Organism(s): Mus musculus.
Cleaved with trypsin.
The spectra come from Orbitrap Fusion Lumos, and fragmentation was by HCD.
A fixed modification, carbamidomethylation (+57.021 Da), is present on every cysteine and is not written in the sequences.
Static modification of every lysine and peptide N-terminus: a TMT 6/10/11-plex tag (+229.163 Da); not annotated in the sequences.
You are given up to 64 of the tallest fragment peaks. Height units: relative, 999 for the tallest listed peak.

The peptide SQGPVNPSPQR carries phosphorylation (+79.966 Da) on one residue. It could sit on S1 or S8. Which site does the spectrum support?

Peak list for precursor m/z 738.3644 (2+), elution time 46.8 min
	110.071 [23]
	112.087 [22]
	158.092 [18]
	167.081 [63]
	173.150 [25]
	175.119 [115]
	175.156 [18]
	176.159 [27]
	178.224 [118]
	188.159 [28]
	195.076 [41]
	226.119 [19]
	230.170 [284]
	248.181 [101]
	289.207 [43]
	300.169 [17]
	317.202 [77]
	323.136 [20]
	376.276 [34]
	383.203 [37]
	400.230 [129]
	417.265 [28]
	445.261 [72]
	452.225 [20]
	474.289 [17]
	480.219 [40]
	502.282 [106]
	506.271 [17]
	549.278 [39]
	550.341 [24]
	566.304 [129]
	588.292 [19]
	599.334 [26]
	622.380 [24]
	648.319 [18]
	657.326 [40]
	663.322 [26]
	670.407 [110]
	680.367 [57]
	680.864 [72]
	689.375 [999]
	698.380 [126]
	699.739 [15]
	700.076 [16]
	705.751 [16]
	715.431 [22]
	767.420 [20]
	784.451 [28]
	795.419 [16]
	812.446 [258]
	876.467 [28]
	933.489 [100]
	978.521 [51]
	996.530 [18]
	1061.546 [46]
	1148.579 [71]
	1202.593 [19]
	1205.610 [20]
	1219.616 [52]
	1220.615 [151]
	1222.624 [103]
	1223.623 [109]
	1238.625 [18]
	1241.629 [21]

Compatible with b1 at 317.202, b3 at 502.282 and b6 at 812.446: S8. Not compatible: S1. Site = S8; peptide = SQGPVNPS[Phospho]PQR.

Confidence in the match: 99%
Peaks accounted for: 689.375 = parent-98^2+; 230.170 = tag ion; 812.446 = b6; 566.304 = y5-98; 400.230 = y3; 175.119 = y1; 502.282 = b3; 933.489 = y9-98; 317.202 = b1; 445.261 = b2; 978.521 = b8-98; 1061.546 = y10-98; 289.207 = a1; 383.203 = y3-17; 876.467 = y8-98; 784.451 = a6; 417.265 = a2; 599.334 = b4; 112.087 = immonium R-17; 226.119 = internal PQ; 158.092 = y1-17; 474.289 = a3; 795.419 = b6-17